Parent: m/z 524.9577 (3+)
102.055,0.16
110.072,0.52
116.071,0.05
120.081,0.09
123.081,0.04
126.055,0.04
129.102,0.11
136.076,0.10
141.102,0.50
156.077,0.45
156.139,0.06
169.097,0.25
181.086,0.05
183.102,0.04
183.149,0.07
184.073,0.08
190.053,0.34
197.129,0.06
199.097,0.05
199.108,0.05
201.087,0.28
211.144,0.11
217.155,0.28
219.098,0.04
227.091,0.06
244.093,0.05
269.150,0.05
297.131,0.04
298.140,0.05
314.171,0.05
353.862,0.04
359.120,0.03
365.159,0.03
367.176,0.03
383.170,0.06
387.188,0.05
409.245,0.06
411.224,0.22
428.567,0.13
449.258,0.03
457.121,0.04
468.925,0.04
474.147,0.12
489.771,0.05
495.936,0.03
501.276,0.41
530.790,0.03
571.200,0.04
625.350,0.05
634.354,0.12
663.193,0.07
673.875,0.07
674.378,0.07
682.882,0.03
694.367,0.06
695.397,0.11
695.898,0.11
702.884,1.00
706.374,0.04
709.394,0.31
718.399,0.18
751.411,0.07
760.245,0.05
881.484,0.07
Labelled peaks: 156.08 is y1, 706.37 is y6, 702.88 is y13^2+, 468.93 is y13^3+, 751.41 is y14^2+, 501.28 is y14^3+, 169.10 is b2, 709.39 is b14^2+, 694.37 is y13-NH3^2+, 141.10 is a2, 110.07 is immonium H, 120.08 is immonium F
ID: APPGRVAFAAVRSHH
P(correct): 90%
Mods: none
Elemental formula: C70H109N25O17
Calculated monoisotopic mass: 1571.8433 Da
Matched intensity: 47%
Bond coverage: 4 of 14
From protein: Cerebellin-3 (Cbln3, Q9JHG0)
Location: 59-73
Order not shown by the fragments: P3-A9, A10-H14

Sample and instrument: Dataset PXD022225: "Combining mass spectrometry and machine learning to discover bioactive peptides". The biological source of the sample is Mus musculus. The peptides under study were measured in the absence of a protease digestion step. Method used for fragmentation: HCD.